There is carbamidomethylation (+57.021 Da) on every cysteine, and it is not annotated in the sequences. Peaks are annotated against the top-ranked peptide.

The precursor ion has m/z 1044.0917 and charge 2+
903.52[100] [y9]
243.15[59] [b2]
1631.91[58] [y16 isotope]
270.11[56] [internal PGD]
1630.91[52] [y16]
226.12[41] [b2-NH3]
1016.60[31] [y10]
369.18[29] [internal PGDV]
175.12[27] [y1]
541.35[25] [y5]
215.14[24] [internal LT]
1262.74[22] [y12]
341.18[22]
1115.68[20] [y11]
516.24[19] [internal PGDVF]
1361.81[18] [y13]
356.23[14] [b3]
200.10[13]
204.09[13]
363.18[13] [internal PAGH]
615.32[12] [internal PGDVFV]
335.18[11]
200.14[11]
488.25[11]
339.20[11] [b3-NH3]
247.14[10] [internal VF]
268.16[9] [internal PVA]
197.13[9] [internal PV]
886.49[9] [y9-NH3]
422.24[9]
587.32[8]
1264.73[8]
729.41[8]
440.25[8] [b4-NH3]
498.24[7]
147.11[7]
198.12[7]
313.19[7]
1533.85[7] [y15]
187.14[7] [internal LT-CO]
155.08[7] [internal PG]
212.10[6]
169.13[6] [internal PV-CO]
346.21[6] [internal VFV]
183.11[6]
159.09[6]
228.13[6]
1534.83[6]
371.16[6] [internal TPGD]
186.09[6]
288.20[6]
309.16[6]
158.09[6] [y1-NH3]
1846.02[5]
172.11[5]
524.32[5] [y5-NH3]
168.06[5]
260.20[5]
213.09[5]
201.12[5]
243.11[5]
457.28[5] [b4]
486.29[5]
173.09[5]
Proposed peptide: AK(carb)LTPGDVFVIPAGHPVAVR
Reliability: 75%
Lower-ranked matches: (carb)-AKLTPGDVFVIPAGHPVAVR (15%)
Measured neutral mass: 2086.169 Da

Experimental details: The proteins underwent trypsin digestion. The method of fragmentation was HCD.